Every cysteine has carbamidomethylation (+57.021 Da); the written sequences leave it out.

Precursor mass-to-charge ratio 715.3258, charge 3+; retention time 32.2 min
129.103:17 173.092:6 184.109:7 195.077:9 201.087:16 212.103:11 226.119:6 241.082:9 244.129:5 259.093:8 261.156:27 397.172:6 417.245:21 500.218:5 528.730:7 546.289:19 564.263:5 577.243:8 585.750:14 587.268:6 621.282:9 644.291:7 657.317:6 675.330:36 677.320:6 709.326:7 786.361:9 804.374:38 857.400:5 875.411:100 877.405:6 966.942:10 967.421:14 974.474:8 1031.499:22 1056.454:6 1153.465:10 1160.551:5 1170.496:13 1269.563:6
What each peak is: 261.16 (y2+); 417.25 (y4+); 546.29 (y5+); 675.33 (y6+); 804.37 (y7+); 875.41 (y8+); 974.47 (y9+); 1031.50 (y10+); 1160.55 (y11+); 966.94 (y18++); 212.10 (b2+); 1170.50 (b11+); 585.75 (b11++); 1269.56 (b12+); 129.10 (y1-H2O+); 244.13 (y2-NH3+); 657.32 (y6-H2O+); 786.36 (y7-H2O+); 857.40 (y8-H2O+); 195.08 (b2-NH3+); 1153.47 (b11-NH3+); 577.24 (b11-NH3++); 184.11 (a2+); 709.33 (p-H2O+++); 173.09 (int AE-CO); 201.09 (int AE); 241.08 (int EE-H2O); 259.09 (int EE)
First choice: NPGEEKAEEEGVAEEEGVNK - 99%
PTMs: none; Elemental formula: C87H138N24O39; Calculated mass: 2142.9553 Da; From protein: Protein phosphatase 1 regulatory subunit 15A (PPP1R15A, O75807); Protein positions: 157-176; Species: Homo sapiens; Measured neutral mass: 2142.956 Da; Residues whose order the peaks leave open: N1-P2, G3-E9, G17-V18, N19-K20

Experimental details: Sample organism: Homo sapiens. Digestion was done with trypsin. MS/MS fragmentation: HCD.